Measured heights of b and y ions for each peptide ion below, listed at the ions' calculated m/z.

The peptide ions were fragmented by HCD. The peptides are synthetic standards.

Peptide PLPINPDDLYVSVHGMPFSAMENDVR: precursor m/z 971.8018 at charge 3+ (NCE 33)
175.119	27	y1+
195.111	2	y3++
211.144	58	b2+
274.187	54	y2+
308.197	10	b3+
421.281	4	b4+
503.257	5	y4+
535.324	3	b5+
583.269	3	y10++
632.300	3	y5+
745.829	15	y13++
763.340	4	y6+
834.377	3	y7+
838.880	5	y15++
888.414	6	y16++
921.409	7	y8+
969.945	7	y17++
1026.488	16	y18++
1068.478	5	y9+
1084.001	7	y19++
1141.553	4	b21++
1165.531	100	y10+
1190.041	43	y21++
1247.062	31	y22++
1296.571	18	y11+
1303.604	5	y23++
1352.131	10	y24++
1353.593	55	y12+
1408.673	3	y25++
1490.651	39	y13+
1589.720	8	y14+
1676.752	24	y15+
1775.820	6	y16+

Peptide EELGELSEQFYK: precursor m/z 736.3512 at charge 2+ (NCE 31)
147.113	82	y1+
259.092	100	b2+
310.176	18	y2+
372.177	18	b3+
429.198	12	b4+
457.245	34	y3+
457.735	2	y7++
550.767	4	y9++
558.241	10	b5+
585.303	20	y4+
671.325	10	b6+
714.346	13	y5+
758.357	1	b7+
801.378	92	y6+
914.462	72	y7+
1015.458	7	b9+
1043.504	15	y8+
1100.526	63	y9+
1162.526	3	b10+
1213.610	24	y10+
1325.590	1	b11+

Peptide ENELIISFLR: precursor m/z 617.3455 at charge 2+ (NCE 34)
175.119	24	y1+
244.093	22	b2+
288.203	7	y2+
373.135	21	b3+
435.271	8	y3+
486.219	6	b4+
522.303	45	y4+
599.304	4	b5+
635.388	100	y5+
748.472	82	y6+
861.556	31	y7+
990.598	22	y8+

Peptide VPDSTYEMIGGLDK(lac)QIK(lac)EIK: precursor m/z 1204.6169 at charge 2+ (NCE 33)
147.113	22	y1+
197.128	7	b2+
260.197	18	y2+
312.155	21	b3+
389.239	10	y3+
399.187	14	b4+
500.235	12	b5+
589.356	63	y4+
702.440	25	y5+
792.341	25	b7+
830.498	9	y6+
923.382	22	b8+
1030.614	31	y7+
1036.466	9	b9+
1145.641	19	y8+
1315.747	23	y10+
1372.768	100	y11+
1485.852	34	y12+
1616.893	18	y13+
1745.935	14	y14+

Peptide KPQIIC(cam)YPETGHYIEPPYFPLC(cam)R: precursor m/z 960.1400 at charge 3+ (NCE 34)
175.119	10	y1+
226.155	6	b2+
335.150	2	y2+
354.214	3	b3+
467.298	5	b4+
476.739	3	y7++
525.266	15	y8++
545.286	13	y4+
580.382	3	b5+
692.355	5	y5+
712.853	22	b12++
740.412	3	b6+
794.385	15	b13++
850.927	2	b14++
855.418	3	y6+
875.424	2	y14++
903.476	11	b7+
915.448	5	b15++
952.471	16	y7+
963.975	1	b16++
988.472	3	y16++
1049.524	100	y8+
1070.004	2	y17++
1129.571	5	b9+
1150.019	3	y18++
1178.566	21	y9+
1206.561	4	y19++
1230.619	4	b10+
1287.640	17	b11+
1291.650	24	y10+
1375.659	2	y22++
1424.699	2	b12+
1454.714	13	y11+
1591.773	2	y12+
1648.794	2	y13+
1749.842	1	y14+
1829.889	1	b15+

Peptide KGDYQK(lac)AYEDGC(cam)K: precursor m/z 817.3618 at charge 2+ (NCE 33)
147.113	96	y1+
186.124	21	b2+
301.151	87	b3+
364.165	98	y3+
396.698	10	b6++
464.214	25	b4+
592.273	41	b5+
664.294	21	b11++
724.804	8	y11++
792.389	79	b6+
863.426	100	b7+
1026.489	66	b8+
1155.532	44	b9+
1270.559	81	b10+
1327.580	23	b11+
1505.621	25	y12+